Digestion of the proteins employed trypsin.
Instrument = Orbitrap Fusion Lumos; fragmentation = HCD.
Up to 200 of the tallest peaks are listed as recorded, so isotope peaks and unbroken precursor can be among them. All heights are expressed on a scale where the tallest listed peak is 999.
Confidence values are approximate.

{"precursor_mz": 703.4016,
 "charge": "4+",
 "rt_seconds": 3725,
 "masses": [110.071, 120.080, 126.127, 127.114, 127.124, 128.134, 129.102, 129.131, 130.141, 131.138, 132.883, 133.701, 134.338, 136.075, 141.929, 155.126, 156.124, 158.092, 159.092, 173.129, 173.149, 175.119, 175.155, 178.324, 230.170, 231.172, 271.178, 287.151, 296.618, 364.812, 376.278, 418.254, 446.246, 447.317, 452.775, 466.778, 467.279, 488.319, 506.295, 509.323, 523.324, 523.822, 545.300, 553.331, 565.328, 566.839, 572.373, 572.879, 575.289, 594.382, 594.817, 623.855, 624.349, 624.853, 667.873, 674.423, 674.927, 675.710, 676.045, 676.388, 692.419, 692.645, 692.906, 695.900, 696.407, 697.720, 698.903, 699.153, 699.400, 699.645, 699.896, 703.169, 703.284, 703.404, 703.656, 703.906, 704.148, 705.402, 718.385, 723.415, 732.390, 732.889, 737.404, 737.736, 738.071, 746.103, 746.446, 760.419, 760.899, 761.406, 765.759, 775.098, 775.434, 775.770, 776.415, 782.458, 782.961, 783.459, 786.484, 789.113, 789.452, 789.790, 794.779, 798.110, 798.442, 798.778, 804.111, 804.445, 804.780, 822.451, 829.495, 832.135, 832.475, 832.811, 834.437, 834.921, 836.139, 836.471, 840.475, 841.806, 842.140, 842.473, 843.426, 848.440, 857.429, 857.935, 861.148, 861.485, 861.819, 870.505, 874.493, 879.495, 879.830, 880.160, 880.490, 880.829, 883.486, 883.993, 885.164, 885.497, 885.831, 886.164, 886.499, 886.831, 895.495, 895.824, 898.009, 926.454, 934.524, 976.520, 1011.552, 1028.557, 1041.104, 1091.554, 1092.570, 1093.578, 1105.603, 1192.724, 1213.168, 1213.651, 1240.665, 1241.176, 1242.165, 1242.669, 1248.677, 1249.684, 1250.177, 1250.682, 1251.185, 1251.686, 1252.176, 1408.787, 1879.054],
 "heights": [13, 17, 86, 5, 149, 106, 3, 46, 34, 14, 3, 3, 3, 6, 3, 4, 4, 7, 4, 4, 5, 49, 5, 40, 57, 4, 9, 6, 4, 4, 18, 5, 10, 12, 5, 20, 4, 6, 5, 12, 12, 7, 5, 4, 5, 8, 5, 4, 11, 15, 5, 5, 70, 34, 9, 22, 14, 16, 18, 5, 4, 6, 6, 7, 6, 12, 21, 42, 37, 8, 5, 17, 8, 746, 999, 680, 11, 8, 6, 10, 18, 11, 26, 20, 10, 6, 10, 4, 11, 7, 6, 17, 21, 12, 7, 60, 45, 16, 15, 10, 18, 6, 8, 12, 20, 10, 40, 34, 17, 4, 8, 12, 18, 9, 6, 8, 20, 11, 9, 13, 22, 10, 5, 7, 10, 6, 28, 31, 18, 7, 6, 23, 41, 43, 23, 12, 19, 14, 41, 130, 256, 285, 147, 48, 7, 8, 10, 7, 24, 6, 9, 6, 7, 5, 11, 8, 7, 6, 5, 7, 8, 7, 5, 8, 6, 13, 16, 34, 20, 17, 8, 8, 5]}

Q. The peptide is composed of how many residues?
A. Its length is 19 residues.

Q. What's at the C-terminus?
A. Arginine, written R.

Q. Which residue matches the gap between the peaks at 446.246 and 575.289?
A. Measured gap 129.043 versus residue mass 129.043: a match to glutamate (E).

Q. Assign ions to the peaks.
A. y1+ +R (175.12) | y4+ +SLL (488.32) | y7+ +ANL (786.48) | y8++ +K(+229.16) (572.37) | y10++ +GF (674.42) | y12++ +SE (782.46) | y14++ +SD (883.49) | y15+ +I (1879.05) | y16+++ +K(+229.16) (746.10) | y17+++ +E (789.11) | y18+++ +E (832.14) | b2+ +(+229.16)-SE (446.25) | b3+ +E (575.29) | b4++ +K(+229.16) (466.78) | b5++ +I (523.32) | b6++ +S (566.84) | b7++ +D (624.35) | b8++ +S (667.87) | b9++ +E (732.39) | b10++ +G (760.90) | b11++ +F (834.44) | b12+++ +K(+229.16) (675.71) | b13+++ +A (699.40) | b14++ +N (1105.60) | b14+++ (737.40) | b15+++ +L (775.10) | b16+++ +S (804.11) | b17+++ +L (841.81) | b18+++ +L (879.50) | y1-NH3+ (158.09) | y2-NH3+ (271.18) | y14-H2O++ (874.49) | a2+ (418.25) | p-H2O++++ (698.90) | p-NH3++++ (699.15) | p++++ (703.40) | imm(F) (120.08) | whole tag (230.17) | reporter (126.13) | reporter (127.12) | reporter (128.13) | reporter (129.13) | reporter (130.14) | reporter (131.14) | whole tag isotope (231.17) | b4++ isotope (467.28) | b5++ isotope (523.82) | y8++ isotope (572.88) | b7++ isotope (624.85) | y10++ isotope (674.93) | b12+++ isotope (676.05) | p++++ isotope (703.66) | p++++ 2nd isotope (703.91) | b9++ isotope (732.89) | b14+++ isotope (737.74) | b14+++ 2nd isotope (738.07) | b10++ isotope (761.41) | b15+++ isotope (775.43) | b15+++ 2nd isotope (775.77) | y12++ isotope (782.96) | y12++ 2nd isotope (783.46) | y17+++ isotope (789.45) | y17+++ 2nd isotope (789.79) | b16+++ isotope (804.45) | b16+++ 2nd isotope (804.78) | y18+++ isotope (832.48) | y18+++ 2nd isotope (832.81) | b17+++ isotope (842.14) | b17+++ 2nd isotope (842.47) | b18+++ isotope (879.83) | b18+++ 2nd isotope (880.16) | b18+++ 3rd isotope (880.49) | y14++ isotope (883.99)

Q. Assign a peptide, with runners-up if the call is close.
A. {"(+229.16)-SEEK(+229.16)ISDSEGFK(+229.16)ANLSLLR": "firm"}

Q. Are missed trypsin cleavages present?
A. 2 altogether: after K4 and K12.